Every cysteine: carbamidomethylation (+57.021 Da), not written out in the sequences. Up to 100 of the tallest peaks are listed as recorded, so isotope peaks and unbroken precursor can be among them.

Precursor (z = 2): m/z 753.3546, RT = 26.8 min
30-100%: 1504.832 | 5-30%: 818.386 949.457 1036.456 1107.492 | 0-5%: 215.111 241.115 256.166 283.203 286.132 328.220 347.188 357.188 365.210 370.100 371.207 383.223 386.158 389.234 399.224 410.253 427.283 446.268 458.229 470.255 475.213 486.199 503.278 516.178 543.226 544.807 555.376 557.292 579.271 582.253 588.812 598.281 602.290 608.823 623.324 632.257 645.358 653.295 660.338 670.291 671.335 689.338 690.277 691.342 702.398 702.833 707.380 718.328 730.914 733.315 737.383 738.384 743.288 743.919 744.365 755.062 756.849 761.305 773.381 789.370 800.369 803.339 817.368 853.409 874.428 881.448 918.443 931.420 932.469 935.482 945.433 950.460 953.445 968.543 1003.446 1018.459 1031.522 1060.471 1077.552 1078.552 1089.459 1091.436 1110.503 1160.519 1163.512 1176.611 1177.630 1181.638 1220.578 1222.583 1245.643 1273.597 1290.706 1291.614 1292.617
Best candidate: DVALASMEGEGVAEK [near certain]
Calculated monoisotopic mass: 1504.7079 Da; Mass error: -8.8 ppm; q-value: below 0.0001; Taxon: Periconia digitata; Measured neutral mass: 1504.695 Da; Residues the ladder does not order: D1-V2, G9-E10, A13-K15
Assignments: {"1036.456": "y10", "1107.492": "y11", "818.386": "y8", "689.338": "y7", "1291.614": "y13", "1220.578": "y12", "470.255": "b5", "399.224": "b4", "817.368": "b8", "557.292": "b6", "1273.597": "y13-H2O", "931.420": "y9-H2O", "503.278": "y5", "347.188": "y3", "800.369": "y8-H2O", "1292.617": "y13 13C", "1018.459": "y10-H2O", "1003.446": "b10", "475.213": "y9(2+)", "671.335": "y7-H2O", "1060.471": "b11", "256.166": "internal ALA"}

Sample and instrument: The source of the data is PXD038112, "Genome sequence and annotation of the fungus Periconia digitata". Organism: Periconia digitata. Sample details: strain: Y3 (CNCM I-4278); material: mycelium. The peptides come from proteins digested with trypsin. Tandem mass spectra were obtained on timsTOF Pro.